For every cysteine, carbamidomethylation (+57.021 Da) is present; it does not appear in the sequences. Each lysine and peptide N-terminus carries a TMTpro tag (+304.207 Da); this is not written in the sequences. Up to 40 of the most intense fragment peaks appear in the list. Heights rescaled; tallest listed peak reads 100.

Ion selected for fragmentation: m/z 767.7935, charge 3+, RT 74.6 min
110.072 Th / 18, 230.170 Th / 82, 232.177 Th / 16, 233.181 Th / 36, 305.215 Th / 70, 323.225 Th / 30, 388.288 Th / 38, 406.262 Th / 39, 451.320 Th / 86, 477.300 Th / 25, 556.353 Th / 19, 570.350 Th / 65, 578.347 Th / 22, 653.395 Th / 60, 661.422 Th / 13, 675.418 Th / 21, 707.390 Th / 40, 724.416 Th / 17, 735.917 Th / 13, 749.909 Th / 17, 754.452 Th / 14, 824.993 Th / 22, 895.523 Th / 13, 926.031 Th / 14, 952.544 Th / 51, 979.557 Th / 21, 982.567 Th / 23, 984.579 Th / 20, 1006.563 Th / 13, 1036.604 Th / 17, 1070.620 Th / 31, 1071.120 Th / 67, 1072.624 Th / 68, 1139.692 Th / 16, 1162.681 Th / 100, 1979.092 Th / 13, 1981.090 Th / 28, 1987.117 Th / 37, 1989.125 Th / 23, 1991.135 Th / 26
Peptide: TATEKPLGELW(ox)K (probable, 90%)
PTMs: oxidation on W11
Elemental formula: C87[13C]21H176N18[15N]6O29
Precursor mass error: +1.1 ppm
Share of listed intensity explained: 48%
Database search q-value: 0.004
Protein match: Thymidylate kinase (DTYMK, P23919)
Taxon: Homo sapiens
Observed mass: 2300.359 Da
Peak assignments: 305.215 = tag ion; 406.262 = b1+; 451.320 = y1+; 477.300 = b2+; 570.350 = b5++; 578.347 = b3+; 653.395 = y2+; 675.418 = b7++; 707.390 = b4+; 824.993 = b10++; 895.523 = y4+; 926.031 = b11++; 952.544 = y5+; 1139.692 = b5+; 1162.681 = y7+

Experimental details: Protease: trypsin. The technique used to fragment the peptides was HCD.